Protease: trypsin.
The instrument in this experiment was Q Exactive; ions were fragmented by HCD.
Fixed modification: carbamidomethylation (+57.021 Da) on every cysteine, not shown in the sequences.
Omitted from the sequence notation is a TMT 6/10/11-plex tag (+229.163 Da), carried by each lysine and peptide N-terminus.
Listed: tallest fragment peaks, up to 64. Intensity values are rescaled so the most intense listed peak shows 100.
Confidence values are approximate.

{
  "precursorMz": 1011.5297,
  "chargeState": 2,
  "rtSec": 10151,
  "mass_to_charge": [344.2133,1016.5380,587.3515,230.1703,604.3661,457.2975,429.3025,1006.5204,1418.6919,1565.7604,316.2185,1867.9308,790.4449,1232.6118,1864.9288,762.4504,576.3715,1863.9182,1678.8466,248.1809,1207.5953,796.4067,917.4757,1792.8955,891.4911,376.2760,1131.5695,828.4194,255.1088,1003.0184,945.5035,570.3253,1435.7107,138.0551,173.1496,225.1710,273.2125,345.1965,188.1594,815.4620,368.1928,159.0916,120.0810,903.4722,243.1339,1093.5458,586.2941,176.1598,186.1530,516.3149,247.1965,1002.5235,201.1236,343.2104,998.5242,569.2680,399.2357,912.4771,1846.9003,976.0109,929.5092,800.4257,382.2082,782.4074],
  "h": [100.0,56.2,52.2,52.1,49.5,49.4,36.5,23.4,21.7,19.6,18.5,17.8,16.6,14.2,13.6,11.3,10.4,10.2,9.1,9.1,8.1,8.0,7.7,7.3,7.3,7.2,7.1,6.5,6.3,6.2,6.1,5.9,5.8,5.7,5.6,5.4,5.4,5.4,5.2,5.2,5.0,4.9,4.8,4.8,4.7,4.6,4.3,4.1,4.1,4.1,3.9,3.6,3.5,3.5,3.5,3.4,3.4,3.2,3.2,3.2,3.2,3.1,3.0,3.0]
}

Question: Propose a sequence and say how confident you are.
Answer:
1. NIFWTDSNLDRIEVA: secure

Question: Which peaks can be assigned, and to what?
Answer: 587.35 -> y5 | 815.46 -> y7 | 929.51 -> y8 | 1016.54 -> y9 | 1131.57 -> y10 | 1232.61 -> y11 | 1418.69 -> y12 | 1565.76 -> y13 | 1678.85 -> y14 | 344.21 -> b1 | 457.30 -> b2 | 604.37 -> b3 | 790.44 -> b4 | 891.49 -> b5 | 1006.52 -> b6 | 1093.55 -> b7 | 1207.60 -> b8 | 1435.71 -> b10 | 796.41 -> b11(2+) | 917.48 -> b13(2+) | 570.33 -> y5-NH3 | 912.48 -> y8-NH3 | 998.52 -> y9-H2O | 316.22 -> a1 | 429.30 -> a2 | 576.37 -> a3 | 762.45 -> a4 | 1002.52 -> precursor-H2O(2+) | 1003.02 -> precursor-NH3(2+) | 243.13 -> internal-IE | 399.24 -> internal-RIE | 120.08 -> immonium F | 159.09 -> immonium W | 230.17 -> tag ion

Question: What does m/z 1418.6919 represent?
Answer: The peak at m/z 1418.6919 is assigned to y12, which represents the last 12 residues (WTDSNLDRIEVA), charge 1+.

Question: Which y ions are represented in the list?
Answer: y5, y7, y8, y9, y10, y11, y12, y13 and y14.

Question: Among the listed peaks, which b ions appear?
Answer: b1, b2, b3, b4, b5, b6, b7, b8, b10, b11 and b13.